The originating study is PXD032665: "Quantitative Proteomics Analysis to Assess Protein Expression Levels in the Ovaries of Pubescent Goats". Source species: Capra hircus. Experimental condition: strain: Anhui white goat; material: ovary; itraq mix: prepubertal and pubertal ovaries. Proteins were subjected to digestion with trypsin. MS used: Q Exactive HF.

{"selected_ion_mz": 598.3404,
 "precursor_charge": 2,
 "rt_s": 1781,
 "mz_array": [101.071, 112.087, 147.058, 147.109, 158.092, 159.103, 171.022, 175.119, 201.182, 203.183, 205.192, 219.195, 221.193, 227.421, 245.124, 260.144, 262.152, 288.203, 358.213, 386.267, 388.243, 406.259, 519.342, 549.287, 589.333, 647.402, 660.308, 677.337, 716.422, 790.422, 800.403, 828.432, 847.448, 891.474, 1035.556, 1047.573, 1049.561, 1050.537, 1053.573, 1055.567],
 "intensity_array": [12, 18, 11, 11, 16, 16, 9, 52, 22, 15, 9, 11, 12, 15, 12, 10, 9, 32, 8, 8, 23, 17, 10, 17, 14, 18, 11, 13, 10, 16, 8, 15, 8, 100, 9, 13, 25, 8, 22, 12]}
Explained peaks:
m/z 175.119: y1
m/z 262.152: y2
m/z 549.287: y4
m/z 677.337: y5
m/z 790.422: y6
m/z 406.259: b1
m/z 519.342: b2
m/z 647.402: b3
m/z 158.092: y1-NH3
m/z 245.124: y2-NH3
m/z 358.213: y3-NH3
m/z 660.308: y5-NH3
m/z 589.333: prec-H2O^2+
m/z 101.071: Q immonium
m/z 112.087: R-NH3 immonium
Proposed sequence: (itraq8)-TIQC(pam)LSR
Match probability: 0.75